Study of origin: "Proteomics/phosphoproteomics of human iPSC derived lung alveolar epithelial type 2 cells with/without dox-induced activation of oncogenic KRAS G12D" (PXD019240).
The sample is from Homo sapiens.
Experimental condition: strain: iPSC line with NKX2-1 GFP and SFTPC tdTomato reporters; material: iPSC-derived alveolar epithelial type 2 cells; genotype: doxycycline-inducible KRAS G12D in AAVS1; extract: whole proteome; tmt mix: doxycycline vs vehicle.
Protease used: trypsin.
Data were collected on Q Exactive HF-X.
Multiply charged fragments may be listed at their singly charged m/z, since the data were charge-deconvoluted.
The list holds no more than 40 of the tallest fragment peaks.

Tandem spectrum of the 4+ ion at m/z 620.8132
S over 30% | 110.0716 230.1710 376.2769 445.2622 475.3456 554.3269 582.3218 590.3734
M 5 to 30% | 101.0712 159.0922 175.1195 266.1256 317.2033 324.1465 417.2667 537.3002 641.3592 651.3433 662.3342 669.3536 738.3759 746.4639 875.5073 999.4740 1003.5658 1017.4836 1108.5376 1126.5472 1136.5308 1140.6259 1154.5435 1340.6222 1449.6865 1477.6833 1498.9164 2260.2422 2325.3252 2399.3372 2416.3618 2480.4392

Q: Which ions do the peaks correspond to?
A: 110.07 [H immonium], 445.26 [b2], 554.33 [a3], 230.17 [tag ion], 376.28 [y1], 475.35 [y2], 582.32 [b3], 590.37 [y3], 669.35 [b4], 1126.55 [a9], 746.46 [y5], 1136.53 [b9-H2O], 1154.54 [b9], 159.09 [W immonium], 999.47 [b8-H2O], 317.20 [b1], 875.51 [y6], 101.07 [Q immonium], 1477.68 [b11], 1140.63 [y8], 417.27 [a2], 324.15 [int(HW)], 1449.69 [a11], 651.34 [b4-H2O], 641.36 [a4], 738.38 [b5-H2O], 1017.48 [b8], 266.13 [int(QH)], 1340.62 [b10], 1003.57 [y7]

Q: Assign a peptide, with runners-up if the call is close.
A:
#1 [TMT6plex]-SQHSSSSSHWHQEGVDVK[TMT6plex]: 0.99